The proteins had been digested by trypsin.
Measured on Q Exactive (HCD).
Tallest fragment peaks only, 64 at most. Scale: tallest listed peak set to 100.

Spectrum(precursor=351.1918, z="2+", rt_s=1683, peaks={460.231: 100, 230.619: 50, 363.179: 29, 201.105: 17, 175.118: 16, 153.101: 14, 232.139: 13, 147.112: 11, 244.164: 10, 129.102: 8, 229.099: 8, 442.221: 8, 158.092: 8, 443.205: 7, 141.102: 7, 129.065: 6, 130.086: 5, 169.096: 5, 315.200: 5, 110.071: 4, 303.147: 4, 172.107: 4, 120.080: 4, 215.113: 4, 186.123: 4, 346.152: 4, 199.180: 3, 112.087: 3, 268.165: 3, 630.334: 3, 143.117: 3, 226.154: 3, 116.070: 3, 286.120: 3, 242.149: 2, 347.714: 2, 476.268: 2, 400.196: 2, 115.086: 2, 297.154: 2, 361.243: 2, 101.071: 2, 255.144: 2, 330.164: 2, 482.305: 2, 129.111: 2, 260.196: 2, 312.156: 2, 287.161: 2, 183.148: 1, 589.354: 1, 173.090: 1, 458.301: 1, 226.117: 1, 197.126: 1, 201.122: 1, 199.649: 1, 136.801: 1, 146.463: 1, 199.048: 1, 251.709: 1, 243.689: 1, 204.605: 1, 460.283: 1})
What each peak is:
101.071 → a2
112.087 → imm(R-NH3)
129.065 → b2
129.111 → imm(R)
158.092 → y1-NH3
175.118 → y1
201.105 → internal-PM-CO
215.113 → y2-NH3
229.099 → internal-PM
230.619 → y4 2+
232.139 → y2
242.149 → b3
268.165 → internal-GIP
286.120 → internal-PMG
287.161 → y5 2+
346.152 → y3-NH3
363.179 → y3
442.221 → y4-H2O
443.205 → y4-NH3
460.231 → y4
630.334 → y6
Top candidate: AGIPMGR, probability 99%
Formula: C29H52N10O8S | Theoretical neutral mass: 700.3690 Da | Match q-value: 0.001